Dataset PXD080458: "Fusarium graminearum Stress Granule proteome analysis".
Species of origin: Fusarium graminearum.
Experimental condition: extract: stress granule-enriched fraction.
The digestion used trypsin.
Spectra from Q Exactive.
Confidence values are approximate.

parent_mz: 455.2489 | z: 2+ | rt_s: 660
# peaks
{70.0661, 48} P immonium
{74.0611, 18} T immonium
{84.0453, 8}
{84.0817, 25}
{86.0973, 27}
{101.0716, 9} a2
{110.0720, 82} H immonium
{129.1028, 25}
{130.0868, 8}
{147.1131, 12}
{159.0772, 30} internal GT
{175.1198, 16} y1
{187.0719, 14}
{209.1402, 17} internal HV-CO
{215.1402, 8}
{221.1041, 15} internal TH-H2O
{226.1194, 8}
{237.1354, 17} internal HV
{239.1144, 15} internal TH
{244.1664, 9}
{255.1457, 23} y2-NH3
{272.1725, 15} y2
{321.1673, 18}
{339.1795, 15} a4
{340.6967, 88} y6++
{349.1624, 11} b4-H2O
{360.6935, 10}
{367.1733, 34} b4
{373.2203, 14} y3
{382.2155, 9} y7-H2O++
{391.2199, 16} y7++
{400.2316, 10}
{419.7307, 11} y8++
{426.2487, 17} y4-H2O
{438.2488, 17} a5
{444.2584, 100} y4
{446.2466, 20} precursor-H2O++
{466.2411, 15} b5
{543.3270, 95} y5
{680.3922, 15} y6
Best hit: AGTHVATPR, 0.99
Modified residues: none
Calculated monoisotopic mass: 908.4828 Da
Matched intensity: 81%
Bonds covered: 8 of 8
Precursor neutral mass: 908.483 Da
Residues the ladder does not order: none